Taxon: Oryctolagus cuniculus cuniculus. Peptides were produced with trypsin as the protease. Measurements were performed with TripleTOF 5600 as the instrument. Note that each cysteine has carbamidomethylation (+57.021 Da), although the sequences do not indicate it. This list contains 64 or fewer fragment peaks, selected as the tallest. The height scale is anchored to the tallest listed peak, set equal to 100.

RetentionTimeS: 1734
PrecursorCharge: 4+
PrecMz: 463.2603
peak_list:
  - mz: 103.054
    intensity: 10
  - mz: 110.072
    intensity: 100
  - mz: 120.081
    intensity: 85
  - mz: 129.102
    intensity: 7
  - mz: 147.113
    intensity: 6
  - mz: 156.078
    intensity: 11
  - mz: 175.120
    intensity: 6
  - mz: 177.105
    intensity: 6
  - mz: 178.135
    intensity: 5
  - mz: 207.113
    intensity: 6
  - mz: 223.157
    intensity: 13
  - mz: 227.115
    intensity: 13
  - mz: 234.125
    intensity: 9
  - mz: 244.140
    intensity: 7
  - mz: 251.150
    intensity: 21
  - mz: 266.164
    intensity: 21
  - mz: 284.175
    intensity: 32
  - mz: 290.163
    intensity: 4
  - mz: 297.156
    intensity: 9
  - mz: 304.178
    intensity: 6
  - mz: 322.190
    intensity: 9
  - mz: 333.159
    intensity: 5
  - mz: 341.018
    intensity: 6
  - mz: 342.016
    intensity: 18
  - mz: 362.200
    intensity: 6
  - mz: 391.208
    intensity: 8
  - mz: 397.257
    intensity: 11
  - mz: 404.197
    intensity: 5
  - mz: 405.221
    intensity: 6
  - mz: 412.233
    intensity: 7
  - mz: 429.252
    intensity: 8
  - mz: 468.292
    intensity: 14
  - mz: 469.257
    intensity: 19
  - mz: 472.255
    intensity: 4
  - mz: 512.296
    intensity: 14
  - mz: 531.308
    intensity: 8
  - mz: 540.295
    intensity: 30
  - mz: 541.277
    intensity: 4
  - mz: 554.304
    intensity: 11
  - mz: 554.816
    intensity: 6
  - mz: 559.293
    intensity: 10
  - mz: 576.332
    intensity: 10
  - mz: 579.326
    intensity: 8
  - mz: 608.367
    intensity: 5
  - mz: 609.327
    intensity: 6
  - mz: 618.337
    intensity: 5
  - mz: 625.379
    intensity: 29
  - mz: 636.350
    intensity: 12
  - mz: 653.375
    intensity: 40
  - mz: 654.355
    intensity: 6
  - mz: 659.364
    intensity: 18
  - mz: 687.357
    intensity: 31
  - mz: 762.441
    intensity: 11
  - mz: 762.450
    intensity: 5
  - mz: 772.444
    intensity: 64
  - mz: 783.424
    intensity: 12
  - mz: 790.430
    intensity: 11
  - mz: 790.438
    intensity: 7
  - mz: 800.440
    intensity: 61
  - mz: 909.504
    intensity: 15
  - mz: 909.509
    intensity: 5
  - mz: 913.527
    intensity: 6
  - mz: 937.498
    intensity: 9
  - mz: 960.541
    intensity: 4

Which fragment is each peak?
110.072 H immonium, 120.081 F immonium, 129.102 y1-H2O, 147.113 y1, 207.113 a2, 223.157 int LH-CO, 244.140 int SR, 251.150 int LH, 284.175 y2, 290.163 y5-NH3++, 297.156 int PAQ, 391.208 b3, 397.257 y3, 412.233 int SRPA, 468.292 y4, 469.257 b8++, 554.304 b10++, 559.293 b5, 579.326 y5-NH3, 659.364 a6, 687.357 b6, 772.444 a7, 783.424 b7-NH3, 800.440 b7, 909.504 a8, 913.527 y8, 937.498 b8

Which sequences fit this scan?
FSRPAQLHIGFQALHK
Confidence: 99%

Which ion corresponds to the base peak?
m/z 110.072 = H immonium; the immonium ion of histidine.

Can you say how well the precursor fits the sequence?
The expected m/z is 463.2601, making the error +0.5 ppm.